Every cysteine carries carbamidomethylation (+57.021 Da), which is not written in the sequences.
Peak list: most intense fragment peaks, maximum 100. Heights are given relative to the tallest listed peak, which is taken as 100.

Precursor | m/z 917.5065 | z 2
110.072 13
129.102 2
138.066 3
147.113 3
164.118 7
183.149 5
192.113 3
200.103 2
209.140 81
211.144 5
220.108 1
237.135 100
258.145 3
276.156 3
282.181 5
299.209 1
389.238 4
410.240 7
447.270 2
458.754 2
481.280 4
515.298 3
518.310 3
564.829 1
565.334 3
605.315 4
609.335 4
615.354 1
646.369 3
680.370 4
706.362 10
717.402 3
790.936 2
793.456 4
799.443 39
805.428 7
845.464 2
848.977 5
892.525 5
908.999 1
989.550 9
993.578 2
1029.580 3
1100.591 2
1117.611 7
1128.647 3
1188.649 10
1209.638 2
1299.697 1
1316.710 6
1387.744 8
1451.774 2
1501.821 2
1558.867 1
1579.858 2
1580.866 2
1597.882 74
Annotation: 110.072 = imm H | 129.102 = y1-H2O | 147.113 = y1 | 183.149 = internal PL-CO | 200.103 = internal AQ | 209.140 = a2 | 211.144 = internal PL | 237.135 = b2 | 258.145 = y2-H2O | 276.156 = y2 | 282.181 = internal PLA | 389.238 = y3 | 410.240 = internal PLAQ | 447.270 = b4 | 458.754 = b9++ | 481.280 = internal PLAQA | 515.298 = b10++ | 518.310 = b5 | 564.829 = b11++ | 605.315 = y5 | 609.335 = internal PLAQAQ | 615.354 = b12++ | 646.369 = b6 | 706.362 = y6 | 717.402 = b7 | 790.936 = y15-NH3++ | 799.443 = y15++ | 805.428 = y7 | 845.464 = b8 | 848.977 = y16++ | 908.999 = p-NH3++ | 989.550 = y9 | 1029.580 = b10 | 1100.591 = y10-NH3 | 1117.611 = y10 | 1128.647 = b11 | 1188.649 = y11 | 1299.697 = b13-NH3 | 1387.744 = y13 | 1558.867 = b15 | 1579.858 = y15-H2O | 1580.866 = y15-NH3 | 1597.882 = y15
Candidate: HVPLAQAQALVTSELEK
Confidence: 0.99
Alternatives: -
Modifications: none
Error: -0.6 ppm
Explained intensity: 91%
Bonds covered: 14 of 16
Protein: Protein FAM136A (FAM136A, Q96C01)
Protein's organism: Homo sapiens
Observed mass: 1832.998 Da

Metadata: Sample source (organism): Homo sapiens. For these spectra the fragmentation method was HCD.